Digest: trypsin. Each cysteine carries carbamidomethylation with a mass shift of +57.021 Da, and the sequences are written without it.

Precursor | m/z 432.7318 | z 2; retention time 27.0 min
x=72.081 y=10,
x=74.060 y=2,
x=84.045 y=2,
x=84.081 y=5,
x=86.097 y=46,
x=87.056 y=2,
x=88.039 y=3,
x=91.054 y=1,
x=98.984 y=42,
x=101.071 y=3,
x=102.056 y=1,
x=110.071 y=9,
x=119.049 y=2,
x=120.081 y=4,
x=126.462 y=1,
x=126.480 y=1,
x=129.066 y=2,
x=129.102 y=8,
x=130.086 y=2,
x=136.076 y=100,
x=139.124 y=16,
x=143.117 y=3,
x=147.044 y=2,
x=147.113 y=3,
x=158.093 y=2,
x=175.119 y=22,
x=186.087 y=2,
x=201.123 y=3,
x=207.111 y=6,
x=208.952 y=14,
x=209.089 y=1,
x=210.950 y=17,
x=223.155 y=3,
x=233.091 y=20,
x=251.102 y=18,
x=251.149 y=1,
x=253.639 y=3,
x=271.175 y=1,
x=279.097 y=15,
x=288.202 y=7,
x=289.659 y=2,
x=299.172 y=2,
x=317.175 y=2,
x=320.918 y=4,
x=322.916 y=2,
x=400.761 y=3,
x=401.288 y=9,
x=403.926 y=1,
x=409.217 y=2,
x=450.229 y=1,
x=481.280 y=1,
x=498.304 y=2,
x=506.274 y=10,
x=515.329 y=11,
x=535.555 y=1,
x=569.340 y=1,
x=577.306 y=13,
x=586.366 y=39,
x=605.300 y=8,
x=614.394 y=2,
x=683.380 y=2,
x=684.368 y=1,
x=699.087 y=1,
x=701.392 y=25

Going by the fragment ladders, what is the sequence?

The precursor ion at m/z 432.7318 carries charge 2+, so its neutral mass is 863.449 Da.

y series, reading in from the C-terminus, initial value water plus a proton (19.018):
y1 175.119: +156.101 = R
y2 288.202: +113.083 = L/I
y3 401.288: +113.086 = L/I
y4 515.329: +114.041 = N
y5 586.366: +71.037 = A
y6 701.392: +115.026 = D
Intact peptide (MH+) less the final y ion: 163.06 = Y

matched_peptide = YDANLIR; calculated_mass = 863.450 Da. The ladders do not distinguish L from I.

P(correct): 99%
Assigned peaks:
mz,ion
175.119,y1
288.202,y2
401.288,y3
515.329,y4
586.366,y5
701.392,y6
279.097,b2
158.093,y1-NH3
271.175,y2-NH3
498.304,y4-NH3
569.340,y5-NH3
683.380,y6-H2O
684.368,y6-NH3
251.102,a2
186.087,internal-AN
299.172,internal-ANL
86.097,imm(L/I)
87.056,imm(N)
88.039,imm(D)
136.076,imm(Y)